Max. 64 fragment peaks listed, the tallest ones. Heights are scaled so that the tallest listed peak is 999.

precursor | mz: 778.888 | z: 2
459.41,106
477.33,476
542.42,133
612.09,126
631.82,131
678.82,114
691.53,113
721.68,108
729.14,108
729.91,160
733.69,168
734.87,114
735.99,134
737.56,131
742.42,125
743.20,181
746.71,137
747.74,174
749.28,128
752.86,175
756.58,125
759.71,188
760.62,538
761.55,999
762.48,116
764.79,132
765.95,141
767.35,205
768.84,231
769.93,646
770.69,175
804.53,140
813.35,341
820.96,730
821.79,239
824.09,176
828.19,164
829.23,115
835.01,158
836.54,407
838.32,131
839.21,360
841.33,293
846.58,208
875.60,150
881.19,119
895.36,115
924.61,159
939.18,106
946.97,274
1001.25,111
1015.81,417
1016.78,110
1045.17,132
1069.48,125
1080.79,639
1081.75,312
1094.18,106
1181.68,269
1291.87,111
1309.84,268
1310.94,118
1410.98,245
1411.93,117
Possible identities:
1. GLEELMM[Oxidation]FLTQTK | more likely than not
2. GLEELM[Oxidation]MFLTQTK | less likely
The fragments leave the site open.
Neutral mass: 1555.761 Da
Fragment ions, taking the likeliest candidate: 459.41 (y4-H2O) | 477.33 (y4) | 542.42 (b5) | 737.56 (y6) | 769.93 (parent-H2O++) | 1015.81 (y8) | 1016.78 (y8 M+1) | 1080.79 (b9) | 1081.75 (b9 M+1) | 1181.68 (b10) | 1291.87 (b11-H2O) | 1309.84 (b11) | 1310.94 (b11 M+1) | 1410.98 (b12) | 1411.93 (b12 M+1)

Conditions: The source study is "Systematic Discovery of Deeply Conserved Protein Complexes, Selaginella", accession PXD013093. The sample analysed here came from Selaginella moellendorffii. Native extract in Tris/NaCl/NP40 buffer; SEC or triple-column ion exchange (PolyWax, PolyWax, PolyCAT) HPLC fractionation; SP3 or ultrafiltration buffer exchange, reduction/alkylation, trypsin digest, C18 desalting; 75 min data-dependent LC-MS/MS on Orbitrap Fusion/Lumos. Conditions of this sample: run type: fraction series; material: green tissue; extract: native protein extract, size exclusion chromatography; fraction: SEC fraction 05. Protease: trypsin. MS instrument: Orbitrap Fusion Lumos. Fragment m/z values are accurate only to about 0.5.